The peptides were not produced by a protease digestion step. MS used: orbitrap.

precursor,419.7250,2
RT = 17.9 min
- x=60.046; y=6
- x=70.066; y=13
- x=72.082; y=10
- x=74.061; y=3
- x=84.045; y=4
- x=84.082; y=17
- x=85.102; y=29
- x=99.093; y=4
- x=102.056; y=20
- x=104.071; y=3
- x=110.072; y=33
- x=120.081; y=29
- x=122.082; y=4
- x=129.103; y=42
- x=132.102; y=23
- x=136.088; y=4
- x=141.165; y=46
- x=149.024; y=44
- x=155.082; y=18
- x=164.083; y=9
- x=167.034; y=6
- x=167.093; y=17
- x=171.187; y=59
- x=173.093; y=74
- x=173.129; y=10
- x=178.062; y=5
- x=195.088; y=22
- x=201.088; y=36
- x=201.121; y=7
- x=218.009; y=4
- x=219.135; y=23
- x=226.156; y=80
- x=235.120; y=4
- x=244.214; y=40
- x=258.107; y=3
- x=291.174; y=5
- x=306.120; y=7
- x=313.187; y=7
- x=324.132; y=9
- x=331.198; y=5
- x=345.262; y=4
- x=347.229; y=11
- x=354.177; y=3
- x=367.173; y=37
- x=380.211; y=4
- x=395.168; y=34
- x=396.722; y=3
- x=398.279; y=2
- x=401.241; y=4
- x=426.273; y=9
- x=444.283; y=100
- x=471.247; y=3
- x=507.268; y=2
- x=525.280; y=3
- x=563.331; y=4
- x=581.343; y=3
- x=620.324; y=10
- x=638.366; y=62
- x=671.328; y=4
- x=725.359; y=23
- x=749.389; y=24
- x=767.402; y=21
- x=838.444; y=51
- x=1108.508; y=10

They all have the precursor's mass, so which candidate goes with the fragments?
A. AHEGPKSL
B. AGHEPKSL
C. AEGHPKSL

C

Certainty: secure, 99%
Ions assigned: 444.283 = y4, 226.156 = internal-PK, 173.093 = a2, 638.366 = y6, 838.444 = prec, 367.173 = a4, 201.088 = b2, 395.168 = b4, 110.072 = immonium H, 749.389 = y7-H2O, 219.135 = y2, 132.102 = y1, 195.088 = internal-GH, 767.402 = y7, 102.056 = immonium E, 84.082 = immonium K-NH3, 167.093 = internal-GH-CO, 70.066 = immonium P, 347.229 = y3, 620.324 = b6, 426.273 = y4-H2O, 324.132 = internal-EGH, 306.120 = internal-EGH-H2O, 313.187 = internal-PKS, 201.121 = y2-H2O, 60.046 = immonium S, 291.174 = y5++, 563.331 = y5-H2O, 235.120 = internal-HP, 84.045 = immonium E-H2O, 581.343 = y5, 258.107 = b3, 354.177 = b7++